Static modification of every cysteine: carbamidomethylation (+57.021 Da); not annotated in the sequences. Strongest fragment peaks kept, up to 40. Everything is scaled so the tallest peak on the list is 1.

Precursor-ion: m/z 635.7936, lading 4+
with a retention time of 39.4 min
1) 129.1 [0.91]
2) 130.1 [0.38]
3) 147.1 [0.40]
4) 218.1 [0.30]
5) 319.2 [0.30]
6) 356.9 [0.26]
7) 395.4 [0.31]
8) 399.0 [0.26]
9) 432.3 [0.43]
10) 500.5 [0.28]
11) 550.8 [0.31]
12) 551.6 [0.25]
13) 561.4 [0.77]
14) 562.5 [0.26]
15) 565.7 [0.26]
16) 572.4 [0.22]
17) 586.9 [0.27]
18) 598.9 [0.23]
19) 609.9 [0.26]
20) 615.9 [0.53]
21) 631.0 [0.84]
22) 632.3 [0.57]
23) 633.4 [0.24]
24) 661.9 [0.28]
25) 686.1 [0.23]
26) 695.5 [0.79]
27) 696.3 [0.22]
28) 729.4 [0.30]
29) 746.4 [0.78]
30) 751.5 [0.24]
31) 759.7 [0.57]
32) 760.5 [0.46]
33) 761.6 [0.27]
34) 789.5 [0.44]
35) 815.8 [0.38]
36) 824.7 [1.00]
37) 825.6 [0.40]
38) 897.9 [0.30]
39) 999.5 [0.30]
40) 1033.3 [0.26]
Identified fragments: {"147.1": "y1 +K", "218.1": "y2 +A", "319.2": "y3 +T", "432.3": "y4 +L", "561.4": "y5 +E", "746.4": "y7 +NA", "631.0": "b10++", "695.5": "b11++ +E", "759.7": "b12++ +E", "824.7": "b13++ +E", "129.1": "y1-H2O", "729.4": "y7-NH3", "999.5": "b8-NH3", "598.9": "y15+++ or b14+++", "562.5": "y5 13C"}
Likeliest peptide: VKEM(+15.99)NERLEDEEEM(+15.99)NAELTAK
Confidence in the match: high
Monoisotopic mass: 2539.1418 Da | Precursor mass error: +1.4 ppm | Share of listed intensity explained: 51% | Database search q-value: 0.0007 | Residues the ladder does not order: V1-D10, N15-A16

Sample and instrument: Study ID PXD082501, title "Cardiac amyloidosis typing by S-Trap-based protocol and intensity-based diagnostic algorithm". Source organism: Homo sapiens. The sample: material: endomyocardial biopsy, amyloid-rich microdissected area; clinical group: cardiac amyloidosis; extract: S-Trap tryptic digest. Enzyme: trypsin. MS instrument: Orbitrap Fusion | fragmentation: HCD. MS2 resolution: low (0.5 m/z tolerance).